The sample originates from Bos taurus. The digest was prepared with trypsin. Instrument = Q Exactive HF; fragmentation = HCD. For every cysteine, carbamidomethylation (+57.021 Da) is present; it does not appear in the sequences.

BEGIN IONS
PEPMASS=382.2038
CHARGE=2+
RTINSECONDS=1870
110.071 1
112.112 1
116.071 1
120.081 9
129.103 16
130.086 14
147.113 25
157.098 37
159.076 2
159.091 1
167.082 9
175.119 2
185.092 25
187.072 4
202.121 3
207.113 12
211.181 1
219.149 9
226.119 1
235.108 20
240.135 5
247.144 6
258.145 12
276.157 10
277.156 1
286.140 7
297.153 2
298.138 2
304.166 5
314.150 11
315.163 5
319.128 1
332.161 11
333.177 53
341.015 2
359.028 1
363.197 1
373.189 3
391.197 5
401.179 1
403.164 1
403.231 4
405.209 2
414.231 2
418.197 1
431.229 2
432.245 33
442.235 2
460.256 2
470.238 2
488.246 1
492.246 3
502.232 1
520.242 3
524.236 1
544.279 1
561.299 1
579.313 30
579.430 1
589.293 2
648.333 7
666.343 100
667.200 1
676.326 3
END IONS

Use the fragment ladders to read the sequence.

Precursor m/z 382.2038, charge 2+, neutral mass 762.393 Da.

Beginning at water plus a proton (19.018), read the y ions from the C-terminus:
y1 147.113: +128.095 = K
y2 276.157: +129.044 = E
y3 333.177: +57.020 = G
y4 432.245: +99.068 = V
y5 579.313: +147.068 = F
y6 666.343: +87.030 = S
Taking the last y ion from MH+ leaves 97.06 = P

b series, N-terminal residue first, counted from a proton (1.007):
b2 185.092: +184.085 = a gap that could be P + S
b3 332.161: +147.069 = F
b4 431.229: +99.068 = V
b5 488.246: +57.017 = G
Step from the last b ion to MH+ less water: 257.14 = a gap that could be E + K, or R + T

The peptide PSFVGEK is the match, with a theoretical mass of 762.391 Da.

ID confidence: 99%
Matched peaks: y1 +K 147.11, y2 +E 276.16, y3 +G 333.18, y4 +V 432.25, y5 +F 579.31, y6 +S 666.34, b2 +PS 185.09, b3 +F 332.16, b4 +V 431.23, b5 +G 488.25, y1-H2O 129.10, y1-NH3 130.09, y2-H2O 258.15, y3-H2O 315.16, y4-H2O 414.23, y5-H2O 561.30, y6-H2O 648.33, b2-H2O 167.08, b3-H2O 314.15, b5-H2O 470.24, a2 157.10, a3 304.17, a4 403.23, a5 460.26, internal GE-CO 159.08, internal GE 187.07, internal SF-CO 207.11, internal FV-CO 219.15, internal SF 235.11, internal FV 247.14, internal VGE 286.14, internal SFVG 391.20, imm F 120.08